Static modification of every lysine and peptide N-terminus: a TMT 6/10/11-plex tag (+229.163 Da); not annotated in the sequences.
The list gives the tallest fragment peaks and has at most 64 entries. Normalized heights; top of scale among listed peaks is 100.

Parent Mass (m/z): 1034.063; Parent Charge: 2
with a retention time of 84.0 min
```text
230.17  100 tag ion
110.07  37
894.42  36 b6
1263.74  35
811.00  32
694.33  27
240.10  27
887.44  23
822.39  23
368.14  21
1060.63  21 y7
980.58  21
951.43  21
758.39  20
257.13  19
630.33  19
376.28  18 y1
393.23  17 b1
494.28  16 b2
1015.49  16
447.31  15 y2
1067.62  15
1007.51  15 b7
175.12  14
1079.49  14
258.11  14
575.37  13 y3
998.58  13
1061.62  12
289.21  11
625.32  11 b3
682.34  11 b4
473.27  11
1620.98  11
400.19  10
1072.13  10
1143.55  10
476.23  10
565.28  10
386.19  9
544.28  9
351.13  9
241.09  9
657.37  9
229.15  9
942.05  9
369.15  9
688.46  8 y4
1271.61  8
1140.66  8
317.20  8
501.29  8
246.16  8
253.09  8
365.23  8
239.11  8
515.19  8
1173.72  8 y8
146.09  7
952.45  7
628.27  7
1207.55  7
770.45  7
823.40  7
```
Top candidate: YTMGPDLPQFLQAK (0.99)
Modifications: only the fixed ones
Elemental formula: C90[13C]8H153N19[15N]2O25S
From protein: Nebulin (NEB, F6U1P4)
Position in protein: 1268-1281
Neutral mass: 2066.111 Da

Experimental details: The biological source of the sample is Equus caballus. Sample details: strain: Warmblood; material: gluteus medius muscle; mixed groups: myofibrillar myopathy and control horses in one TMT10 set; extract: RIPA buffer protein extract, tryptic peptides. Cleavage enzyme: trypsin. The spectra were recorded on Q Exactive HF.